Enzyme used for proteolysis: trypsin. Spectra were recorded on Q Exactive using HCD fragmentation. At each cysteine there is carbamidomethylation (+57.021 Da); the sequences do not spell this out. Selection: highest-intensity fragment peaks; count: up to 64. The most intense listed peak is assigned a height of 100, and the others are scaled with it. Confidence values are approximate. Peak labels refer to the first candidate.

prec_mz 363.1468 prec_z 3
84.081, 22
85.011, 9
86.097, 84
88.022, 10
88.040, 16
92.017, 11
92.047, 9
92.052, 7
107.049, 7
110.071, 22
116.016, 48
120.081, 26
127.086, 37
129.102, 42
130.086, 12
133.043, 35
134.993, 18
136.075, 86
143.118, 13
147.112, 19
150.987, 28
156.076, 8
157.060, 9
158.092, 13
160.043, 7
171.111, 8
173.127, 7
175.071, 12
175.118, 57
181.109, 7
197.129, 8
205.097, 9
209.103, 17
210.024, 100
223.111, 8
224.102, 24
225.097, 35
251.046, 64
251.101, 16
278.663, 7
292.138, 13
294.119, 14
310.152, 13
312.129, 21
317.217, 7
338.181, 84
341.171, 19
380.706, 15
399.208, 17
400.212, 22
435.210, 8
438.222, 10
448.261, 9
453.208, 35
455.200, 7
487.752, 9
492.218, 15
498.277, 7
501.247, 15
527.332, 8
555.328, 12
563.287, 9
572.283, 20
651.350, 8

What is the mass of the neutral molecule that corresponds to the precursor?
Using (m/z − 1.00728) × 3, the mass is 1086.419 Da.

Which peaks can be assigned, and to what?
88.040 = imm. D | 110.071 = imm. H | 133.043 = imm. C(cam) | 136.075 = imm. Y | 158.092 = y1-17 | 175.118 = y1 | 225.097 = b2 | 294.119 = b3-18 | 312.129 = b3 | 338.181 = y2 | 453.208 = y3

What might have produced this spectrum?
SHSYCDYR [fairly confident, 95%]

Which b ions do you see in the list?
b2 and b3.

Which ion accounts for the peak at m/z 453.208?
m/z: 453.208 | Ion: y3 | Description: the last 3 residues (DYR), charge 1+

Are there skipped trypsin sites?
None.